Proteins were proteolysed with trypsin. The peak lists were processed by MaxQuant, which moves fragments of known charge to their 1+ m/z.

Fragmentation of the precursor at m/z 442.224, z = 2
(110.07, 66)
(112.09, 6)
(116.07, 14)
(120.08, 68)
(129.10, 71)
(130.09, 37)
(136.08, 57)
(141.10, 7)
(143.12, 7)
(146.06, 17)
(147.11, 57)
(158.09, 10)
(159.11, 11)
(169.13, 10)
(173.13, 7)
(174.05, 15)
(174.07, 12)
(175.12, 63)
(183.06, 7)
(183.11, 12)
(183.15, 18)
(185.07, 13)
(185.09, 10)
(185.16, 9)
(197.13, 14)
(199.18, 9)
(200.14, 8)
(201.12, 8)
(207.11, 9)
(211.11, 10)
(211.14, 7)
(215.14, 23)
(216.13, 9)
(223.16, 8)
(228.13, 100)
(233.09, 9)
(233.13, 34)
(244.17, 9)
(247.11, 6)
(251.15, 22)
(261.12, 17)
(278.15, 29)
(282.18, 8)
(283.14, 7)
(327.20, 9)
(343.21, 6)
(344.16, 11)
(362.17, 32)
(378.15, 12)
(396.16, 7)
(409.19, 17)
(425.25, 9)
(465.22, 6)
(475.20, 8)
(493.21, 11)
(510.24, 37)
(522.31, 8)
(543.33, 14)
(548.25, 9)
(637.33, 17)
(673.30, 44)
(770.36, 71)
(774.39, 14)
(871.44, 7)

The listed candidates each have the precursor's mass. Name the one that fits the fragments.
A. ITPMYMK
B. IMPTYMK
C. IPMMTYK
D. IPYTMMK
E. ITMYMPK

Option D.

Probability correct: 0.99
Identified fragments: 129.10 (y1-H2O+) | 130.09 (y1-NH3+) | 136.08 (Y immonium) | 147.11 (y1+) | 183.15 (a2+) | 211.14 (b2+) | 247.11 (y4-NH3++) | 261.12 (y2-NH3+) | 278.15 (y2+) | 344.16 (PYT-H2O internal) | 362.17 (PYT internal) | 378.15 (YTM-H2O internal) | 396.16 (YTM internal) | 409.19 (y3+) | 493.21 (y4-NH3+) | 510.24 (y4+) | 673.30 (y5+) | 770.36 (y6+)